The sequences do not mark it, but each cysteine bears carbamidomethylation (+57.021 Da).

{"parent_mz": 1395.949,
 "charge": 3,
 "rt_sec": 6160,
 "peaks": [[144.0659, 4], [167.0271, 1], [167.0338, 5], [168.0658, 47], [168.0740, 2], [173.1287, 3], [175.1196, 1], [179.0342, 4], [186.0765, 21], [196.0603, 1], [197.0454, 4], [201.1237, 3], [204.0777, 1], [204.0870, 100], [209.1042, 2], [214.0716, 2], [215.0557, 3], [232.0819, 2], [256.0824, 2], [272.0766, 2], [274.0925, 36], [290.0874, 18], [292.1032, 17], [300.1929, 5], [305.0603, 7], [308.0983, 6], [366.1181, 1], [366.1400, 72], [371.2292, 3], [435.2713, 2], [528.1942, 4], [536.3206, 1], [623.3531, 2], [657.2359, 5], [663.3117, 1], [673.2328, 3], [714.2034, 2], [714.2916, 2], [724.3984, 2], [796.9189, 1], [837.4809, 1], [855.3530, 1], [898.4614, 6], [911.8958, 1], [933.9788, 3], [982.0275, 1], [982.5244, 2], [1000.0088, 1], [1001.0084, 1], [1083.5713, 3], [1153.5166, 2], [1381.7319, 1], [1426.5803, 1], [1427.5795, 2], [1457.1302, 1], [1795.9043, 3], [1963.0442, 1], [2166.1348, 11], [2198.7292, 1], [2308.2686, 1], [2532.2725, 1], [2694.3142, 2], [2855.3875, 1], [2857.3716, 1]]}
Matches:
#1 TVVAPSTEGGLN[Glycan:HexNAc4Hex5NeuAc1NeuGc1]LTSTFLR with an M+2 precursor: 0.90
PTMs: an N-glycan of composition HexNAc4Hex5NeuAc1NeuGc1 on N12
Share of listed intensity explained: 83%
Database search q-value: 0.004
Source protein: Prostaglandin-H2 D-isomerase (Ptgds, O09114)
Species: Mus musculus
Order taken from the database: T1-V2, P5-N12, F17-L18
Matched peaks:
m/z 204.0870: oxonium HexNAc
m/z 366.1400: oxonium HexHexNAc
m/z 168.0658: oxonium HexNAc-2H2O
m/z 274.0925: oxonium NeuAc-H2O
m/z 186.0765: oxonium HexNAc-H2O
m/z 290.0874: oxonium NeuGc-H2O
m/z 292.1032: oxonium NeuAc
m/z 2166.1348: Y1
m/z 308.0983: oxonium NeuGc
m/z 300.1929: b3
m/z 657.2359: oxonium HexHexNAcNeuAc
m/z 528.1942: oxonium Hex2HexNAc
m/z 144.0659: oxonium HexNAc fragment
m/z 1083.5713: Y1++
m/z 173.1287: a2
m/z 371.2292: b4
m/z 201.1237: b2
m/z 982.5244: Y0++ 13C
m/z 435.2713: y3
m/z 724.3984: y6
m/z 623.3531: y5
m/z 536.3206: y4
m/z 1963.0442: Y0
m/z 837.4809: y7
m/z 175.1196: y1
m/z 2855.3875: Y5
m/z 796.9189: y15++
m/z 982.0275: Y0++

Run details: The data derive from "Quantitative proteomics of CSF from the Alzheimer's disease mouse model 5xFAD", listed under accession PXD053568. The sample originates from Mus musculus. Sample details: material: cerebrospinal fluid. Proteolysis was carried out with trypsin. Instrument: Q Exactive HF (fragmentation by HCD).